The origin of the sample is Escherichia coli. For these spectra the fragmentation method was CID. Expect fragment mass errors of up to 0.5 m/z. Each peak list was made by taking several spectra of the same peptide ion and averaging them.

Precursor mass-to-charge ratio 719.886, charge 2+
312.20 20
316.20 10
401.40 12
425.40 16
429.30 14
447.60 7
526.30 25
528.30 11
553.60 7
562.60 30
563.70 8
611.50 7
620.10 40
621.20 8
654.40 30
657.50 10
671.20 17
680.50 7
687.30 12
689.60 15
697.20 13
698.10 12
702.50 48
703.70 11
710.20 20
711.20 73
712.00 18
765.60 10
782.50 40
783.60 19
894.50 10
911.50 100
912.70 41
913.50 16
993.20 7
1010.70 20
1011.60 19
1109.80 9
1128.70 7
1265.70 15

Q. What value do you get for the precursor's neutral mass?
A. Taking the proton mass 1.00728 off the m/z and then multiplying by 2 gives 1437.757 Da.

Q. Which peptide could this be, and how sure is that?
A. VTDLVEQQTLHR [0.99]

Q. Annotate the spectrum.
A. 312.20 [y2], 316.20 [b3], 425.40 [y3], 429.30 [b4], 526.30 [y4], 528.30 [b5], 553.60 [y9-H2O²⁺], 562.60 [y9²⁺], 620.10 [y10²⁺], 654.40 [y5], 657.50 [b6], 711.20 [prec-H2O²⁺], 782.50 [y6], 783.60 [y6 iso1], 894.50 [y7-NH3], 911.50 [y7], 913.50 [b8], 1010.70 [y8]

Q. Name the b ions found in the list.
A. b3, b4, b5, b6 and b8.

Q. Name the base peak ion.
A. The ion y7 accounts for m/z 911.50: the last 7 residues (EQQTLHR), charge 1+.